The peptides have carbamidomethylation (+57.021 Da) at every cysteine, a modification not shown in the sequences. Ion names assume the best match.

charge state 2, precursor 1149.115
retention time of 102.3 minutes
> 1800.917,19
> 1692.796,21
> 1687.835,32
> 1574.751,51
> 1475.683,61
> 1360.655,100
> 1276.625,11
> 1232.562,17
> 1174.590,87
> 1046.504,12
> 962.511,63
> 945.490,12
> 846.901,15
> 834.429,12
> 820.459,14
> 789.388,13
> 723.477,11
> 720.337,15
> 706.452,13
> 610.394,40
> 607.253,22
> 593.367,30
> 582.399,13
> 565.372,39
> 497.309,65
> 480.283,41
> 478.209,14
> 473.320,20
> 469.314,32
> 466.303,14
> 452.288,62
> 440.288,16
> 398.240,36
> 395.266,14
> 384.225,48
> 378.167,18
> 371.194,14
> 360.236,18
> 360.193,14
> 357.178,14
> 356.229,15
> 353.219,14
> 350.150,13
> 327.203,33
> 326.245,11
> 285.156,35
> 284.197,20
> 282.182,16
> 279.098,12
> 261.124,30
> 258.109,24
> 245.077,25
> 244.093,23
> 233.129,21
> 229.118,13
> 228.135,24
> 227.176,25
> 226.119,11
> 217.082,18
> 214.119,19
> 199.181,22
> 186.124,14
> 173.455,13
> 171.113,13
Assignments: {"360.236": "y3 +GRK", "473.320": "y4 +I", "962.511": "y8", "1174.590": "y10 +PD", "1360.655": "y12 +GE", "1475.683": "y13 +N(+0.98)", "1574.751": "y14 +V", "1687.835": "y15 +L", "1800.917": "y16 +L", "171.113": "b2 +LG", "284.197": "b3 +L", "398.240": "b4 +N", "497.309": "b5 +V", "610.394": "b6 +L", "723.477": "b7 +L", "945.490": "y8-NH3", "480.283": "b5-NH3", "593.367": "b6-NH3", "706.452": "b7-NH3", "469.314": "a5", "582.399": "a6", "186.124": "int. NV-CO", "199.181": "int. LL-CO", "214.119": "int. NV", "227.176": "int. LL", "228.135": "int. LN", "244.093": "int. DQ", "285.156": "int. GLN", "326.245": "int. VLL", "327.203": "int. LNV", "384.225": "int. GLNV", "440.288": "int. LNVL"}
Best match: LGLNVLLVN(+0.98)GEPDQMTEIGRK (confidence 99%)
Mods: deamidation on N9
Protein: N-acetyl sugar amidotransferase (HMPREF0397_1941, D5RFF6)
Protein positions: 83-103

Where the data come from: Organism of origin: Fusobacterium nucleatum subsp. nucleatum ATCC 23726. Recorded for this sample: strain: ATCC 23726; material: cells; genome: NZ_CP028109.1. The digestion used trypsin. Acquisition details: instrument Orbitrap Fusion, fragmentation HCD.